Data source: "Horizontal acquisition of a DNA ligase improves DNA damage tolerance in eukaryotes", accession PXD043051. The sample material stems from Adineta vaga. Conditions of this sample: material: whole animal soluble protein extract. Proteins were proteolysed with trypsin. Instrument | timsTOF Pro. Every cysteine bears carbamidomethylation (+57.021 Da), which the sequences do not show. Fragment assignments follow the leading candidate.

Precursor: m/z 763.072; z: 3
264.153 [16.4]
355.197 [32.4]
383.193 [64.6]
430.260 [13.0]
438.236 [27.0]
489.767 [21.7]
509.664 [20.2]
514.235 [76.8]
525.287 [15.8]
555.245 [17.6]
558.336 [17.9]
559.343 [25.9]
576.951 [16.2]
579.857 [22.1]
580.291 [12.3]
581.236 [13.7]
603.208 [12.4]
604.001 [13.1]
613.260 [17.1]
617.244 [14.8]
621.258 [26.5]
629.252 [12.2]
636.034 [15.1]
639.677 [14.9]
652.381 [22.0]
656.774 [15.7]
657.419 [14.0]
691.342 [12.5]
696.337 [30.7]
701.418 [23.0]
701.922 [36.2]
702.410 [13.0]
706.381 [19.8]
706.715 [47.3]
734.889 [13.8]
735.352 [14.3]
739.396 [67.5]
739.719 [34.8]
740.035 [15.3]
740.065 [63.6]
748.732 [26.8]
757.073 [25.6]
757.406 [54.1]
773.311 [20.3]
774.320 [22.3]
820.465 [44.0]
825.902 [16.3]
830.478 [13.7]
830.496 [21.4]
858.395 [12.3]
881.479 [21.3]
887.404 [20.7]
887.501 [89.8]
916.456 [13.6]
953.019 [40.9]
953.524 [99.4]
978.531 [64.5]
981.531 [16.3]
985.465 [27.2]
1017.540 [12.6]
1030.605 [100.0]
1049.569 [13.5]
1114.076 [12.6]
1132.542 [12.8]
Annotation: 558.34 (y5); 820.47 (y7); 1030.61 (y9); 579.86 (y10^2+); 701.42 (y13^2+); 739.40 (y21^3+); 629.25 (b6); 773.31 (b8); 985.47 (b10); 383.19 (b4-H2O); 514.24 (b5-H2O); 757.07 (prec-H2O^3+); 757.41 (prec-NH3^3+); 701.92 (y13^2+ isotope)
Best candidate: AVTEMN[Ammonia-loss]GSIVGSKPLYVALAQR [less likely]
Precursor neutral mass: 2286.194 Da